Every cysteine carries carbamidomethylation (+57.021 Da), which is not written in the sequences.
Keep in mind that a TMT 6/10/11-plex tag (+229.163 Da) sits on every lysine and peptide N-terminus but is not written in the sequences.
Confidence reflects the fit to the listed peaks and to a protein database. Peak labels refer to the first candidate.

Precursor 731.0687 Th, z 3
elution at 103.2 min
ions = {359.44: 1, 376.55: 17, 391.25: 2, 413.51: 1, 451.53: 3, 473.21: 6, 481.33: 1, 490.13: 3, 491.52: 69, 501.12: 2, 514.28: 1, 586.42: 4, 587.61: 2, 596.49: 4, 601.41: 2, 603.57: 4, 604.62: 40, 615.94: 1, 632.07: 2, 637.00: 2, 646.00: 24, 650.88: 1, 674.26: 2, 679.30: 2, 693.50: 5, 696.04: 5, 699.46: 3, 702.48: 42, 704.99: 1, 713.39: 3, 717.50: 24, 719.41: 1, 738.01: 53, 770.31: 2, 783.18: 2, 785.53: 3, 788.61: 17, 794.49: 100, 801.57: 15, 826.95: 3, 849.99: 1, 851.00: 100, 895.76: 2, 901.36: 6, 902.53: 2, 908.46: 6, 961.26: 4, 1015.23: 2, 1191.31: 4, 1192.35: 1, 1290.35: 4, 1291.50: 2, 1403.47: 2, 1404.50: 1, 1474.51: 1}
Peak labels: {"y1": 376.55, "y2": 491.52, "y3": 604.62, "y4": 717.50, "y5": 788.61, "y6(2+)": 451.53, "y10(2+)": 696.04, "b3": 601.41, "b5": 801.57, "b8(2+)": 596.49, "b9(2+)": 646.00, "b11(2+)": 738.01, "b12(2+)": 794.49, "b13(2+)": 851.00, "y3-18": 586.42, "y4-18": 699.46, "b9-18(2+)": 637.00, "b10-18(2+)": 693.50, "b12-18(2+)": 785.53, "b4 or b10(2+)": 702.48, "y3-18 M+1": 587.61}
ID: ELETVCN(+0.98)DVLALLDK, probable
Chemical formula: C90[13C]8H165N19[15N]2O32S
Mass error: -0.8 ppm
Share of listed intensity explained: 87%
Bond coverage: 9 of 14
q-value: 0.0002
Species: Mus musculus
Observed mass: 2190.184 Da

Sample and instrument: Species: Mus musculus. Proteolysis was carried out with trypsin. These are CID spectra. Fragment tolerance: 0.5 m/z.